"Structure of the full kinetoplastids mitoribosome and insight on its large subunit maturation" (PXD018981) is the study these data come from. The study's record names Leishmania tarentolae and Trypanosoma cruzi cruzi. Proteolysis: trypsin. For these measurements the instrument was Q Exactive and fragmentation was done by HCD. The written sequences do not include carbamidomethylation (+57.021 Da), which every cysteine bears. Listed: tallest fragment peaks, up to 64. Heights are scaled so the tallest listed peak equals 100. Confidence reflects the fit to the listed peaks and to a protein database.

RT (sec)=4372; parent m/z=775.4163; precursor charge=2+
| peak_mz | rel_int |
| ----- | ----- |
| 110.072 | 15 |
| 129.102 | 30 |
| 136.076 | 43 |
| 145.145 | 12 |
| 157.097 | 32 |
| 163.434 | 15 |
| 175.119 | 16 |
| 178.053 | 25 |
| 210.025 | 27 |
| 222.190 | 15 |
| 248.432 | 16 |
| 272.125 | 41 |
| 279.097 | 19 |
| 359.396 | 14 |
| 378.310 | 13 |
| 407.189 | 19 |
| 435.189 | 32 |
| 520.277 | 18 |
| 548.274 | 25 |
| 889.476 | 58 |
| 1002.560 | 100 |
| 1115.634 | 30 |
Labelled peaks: 889.476: y8 | 1002.560: y9 +I | 1115.634: y10 +I | 157.097: b2 +GV | 272.125: b3 +D | 435.189: b4 +Y | 548.274: b5 +I | 129.102: a2 | 520.277: a5 | 279.097: DY internal | 136.076: imm Y
Best candidate: GVDYIITTDRPATK [90%]
Modified residues: none
Formula: C68H112N18O23
Monoisotopic mass: 1548.8148 Da
Precursor mass error: +2.1 ppm
Matched intensity: 70%
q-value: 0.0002
Organism: Leishmania tarentolae
Measured neutral mass: 1548.818 Da